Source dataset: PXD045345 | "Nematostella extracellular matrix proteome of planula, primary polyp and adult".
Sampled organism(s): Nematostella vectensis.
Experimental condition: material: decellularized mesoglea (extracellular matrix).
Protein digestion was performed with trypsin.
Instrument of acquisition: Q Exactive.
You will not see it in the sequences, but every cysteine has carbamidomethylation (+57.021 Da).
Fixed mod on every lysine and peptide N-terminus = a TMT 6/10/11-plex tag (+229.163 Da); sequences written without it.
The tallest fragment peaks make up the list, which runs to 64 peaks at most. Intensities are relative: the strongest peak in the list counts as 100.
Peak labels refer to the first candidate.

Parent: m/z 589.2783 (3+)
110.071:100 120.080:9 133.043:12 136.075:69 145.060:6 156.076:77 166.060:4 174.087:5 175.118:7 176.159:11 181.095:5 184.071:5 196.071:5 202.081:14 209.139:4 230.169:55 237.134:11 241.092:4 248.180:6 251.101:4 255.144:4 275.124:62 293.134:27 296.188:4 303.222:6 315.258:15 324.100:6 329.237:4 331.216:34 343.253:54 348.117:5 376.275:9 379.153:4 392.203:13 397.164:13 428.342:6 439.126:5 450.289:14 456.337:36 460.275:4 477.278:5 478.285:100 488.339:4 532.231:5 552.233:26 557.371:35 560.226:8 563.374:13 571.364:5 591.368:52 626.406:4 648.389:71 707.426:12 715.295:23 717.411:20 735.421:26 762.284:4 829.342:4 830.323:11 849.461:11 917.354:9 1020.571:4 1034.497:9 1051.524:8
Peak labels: y1 +H = 156.076; y2 +H = 293.134; y3 +V = 392.203; y4 +C = 552.233; y5 +Y = 715.295; y6 +D = 830.323; y7 +S = 917.354; b1 +T = 331.216; b2 +F = 478.285; b3 +L = 591.368; b4 +G = 648.389; b5 +S = 735.421; b6 +N = 849.461; b8 +SD = 1051.524; y2-H2O = 275.124; b2-H2O = 460.275; b5-H2O = 717.411; b8-NH3 = 1034.497; a1 = 303.222; a2 = 450.289; a3 = 563.374; a5 = 707.426; int. GS = 145.060; int. SN-CO = 174.087; int. SN-H2O = 184.071; int. SN = 202.081; int. VH-CO = 209.139; int. VH = 237.134; int. YC = 324.100; int. CVH = 397.164; int. DYC = 439.126; int. YCVH = 560.226; immonium H = 110.071; immonium F = 120.080; immonium C(cam) = 133.043; immonium Y = 136.075; intact tag = 230.169
Interpretation: TFLGSNSDYCVHH [99%]
Calculated mass: 1764.8093 Da
Mass error: +2.2 ppm
Matched intensity: 79%
Backbone bonds with an ion: 12 of 12
Taxon: Nematostella vectensis
Observed mass: 1764.813 Da
Cleavage: one end was not made by the enzyme
Order not shown by the fragments: none